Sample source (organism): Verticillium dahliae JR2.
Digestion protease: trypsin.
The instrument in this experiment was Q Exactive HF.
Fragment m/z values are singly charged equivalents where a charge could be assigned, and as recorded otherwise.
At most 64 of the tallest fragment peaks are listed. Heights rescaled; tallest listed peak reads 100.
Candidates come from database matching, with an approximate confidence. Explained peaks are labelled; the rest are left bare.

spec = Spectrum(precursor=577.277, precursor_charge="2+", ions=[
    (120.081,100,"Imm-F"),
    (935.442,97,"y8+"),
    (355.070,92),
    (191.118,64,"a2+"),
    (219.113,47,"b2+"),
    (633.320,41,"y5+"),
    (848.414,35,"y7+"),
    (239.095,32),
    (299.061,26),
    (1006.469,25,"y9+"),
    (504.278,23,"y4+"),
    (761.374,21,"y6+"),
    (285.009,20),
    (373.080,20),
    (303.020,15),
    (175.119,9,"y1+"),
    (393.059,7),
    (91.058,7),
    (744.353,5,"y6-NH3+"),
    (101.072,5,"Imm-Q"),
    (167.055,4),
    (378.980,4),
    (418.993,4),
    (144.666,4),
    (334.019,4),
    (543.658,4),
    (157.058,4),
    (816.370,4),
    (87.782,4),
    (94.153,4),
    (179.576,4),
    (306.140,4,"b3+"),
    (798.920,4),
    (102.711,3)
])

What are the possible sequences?
1. FASSQESLER - firm, 99%

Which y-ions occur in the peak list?
y1, y4, y5, y6, y7, y8 and y9.

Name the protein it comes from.
Importin N-terminal domain-containing protein (VDGE_05382, A0A444RU04), residues 888 to 897 (shared; other genes: 1).

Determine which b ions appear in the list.
b2 and b3.

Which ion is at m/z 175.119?
The peak at m/z 175.119 is y1+: the last residue (R), charge 1+.